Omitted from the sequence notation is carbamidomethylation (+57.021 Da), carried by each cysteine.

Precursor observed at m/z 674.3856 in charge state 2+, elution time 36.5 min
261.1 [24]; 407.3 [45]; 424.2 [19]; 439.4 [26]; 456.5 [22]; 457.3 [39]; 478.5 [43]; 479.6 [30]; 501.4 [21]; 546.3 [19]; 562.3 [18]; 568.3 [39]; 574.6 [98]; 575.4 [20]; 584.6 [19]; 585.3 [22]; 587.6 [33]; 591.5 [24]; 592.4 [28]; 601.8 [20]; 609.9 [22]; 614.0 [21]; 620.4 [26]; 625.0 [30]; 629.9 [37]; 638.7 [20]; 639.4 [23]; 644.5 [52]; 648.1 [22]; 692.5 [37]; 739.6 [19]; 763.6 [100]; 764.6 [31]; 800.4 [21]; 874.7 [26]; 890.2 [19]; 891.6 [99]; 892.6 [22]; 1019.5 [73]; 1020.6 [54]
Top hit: AEKQQATIAFLK
Confidence in the match: 99%
PTMs: none | Calculated monoisotopic mass: 1346.7558 Da | Precursor error: +0.6 ppm | Share of listed intensity explained: 59% | Cleavages seen: 8 of 11 | Measured neutral mass: 1346.757 Da
Fragment annotation:
  407.3 y3
  478.5 y4
  591.5 y5
  692.5 y6
  763.6 y7
  891.6 y8
  1019.5 y9
  574.6 y10++
  457.3 b4
  585.3 b5
  874.7 y8-NH3
  439.4 b4-H2O
  568.3 b5-NH3
  639.4 b6-NH3
  764.6 y7 isotope
  892.6 y8 isotope
  1020.6 y9 isotope

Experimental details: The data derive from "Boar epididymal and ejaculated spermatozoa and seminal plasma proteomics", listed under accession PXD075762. Organism of origin: Sus scrofa domesticus. Experimental condition: strain: Pietrain; material: epididymal spermatozoa; health: mature fertile; fraction: gel band 15; extract: SDS extraction, SDS-PAGE in-gel tryptic digest. Digestion enzyme: trypsin. Which instrument and fragmentation? LTQ Orbitrap Velos and CID. The fragment scans are low resolution (about ±0.5 m/z).